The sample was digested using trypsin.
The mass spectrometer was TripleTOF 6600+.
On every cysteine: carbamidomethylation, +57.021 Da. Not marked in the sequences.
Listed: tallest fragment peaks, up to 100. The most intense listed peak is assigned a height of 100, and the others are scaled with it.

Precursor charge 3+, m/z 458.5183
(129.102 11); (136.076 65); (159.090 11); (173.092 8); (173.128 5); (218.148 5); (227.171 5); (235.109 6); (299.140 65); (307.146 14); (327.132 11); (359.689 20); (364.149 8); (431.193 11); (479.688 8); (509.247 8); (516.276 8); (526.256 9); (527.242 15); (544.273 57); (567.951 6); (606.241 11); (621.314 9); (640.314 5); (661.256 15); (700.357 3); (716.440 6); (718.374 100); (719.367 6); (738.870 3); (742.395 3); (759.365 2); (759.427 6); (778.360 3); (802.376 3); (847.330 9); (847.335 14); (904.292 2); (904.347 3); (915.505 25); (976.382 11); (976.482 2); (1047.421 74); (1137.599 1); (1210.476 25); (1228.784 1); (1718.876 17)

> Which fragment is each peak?
129.102 is y1-18; 136.076 is imm Y; 159.090 is imm W; 235.109 is internal YA; 299.140 is a2; 307.146 is y2; 327.132 is b2; 364.149 is internal YAE; 479.688 is y7-18^2; 661.256 is y5; 847.335 is y6; 976.382 is y7; 1047.421 is y8; 1210.476 is y9

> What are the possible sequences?
YYAEWCGHCK 0.99

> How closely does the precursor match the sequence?
The m/z calculates to 458.5182, so the error is +0.1 ppm.

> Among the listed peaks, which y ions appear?
y2, y5, y6, y7, y8 and y9.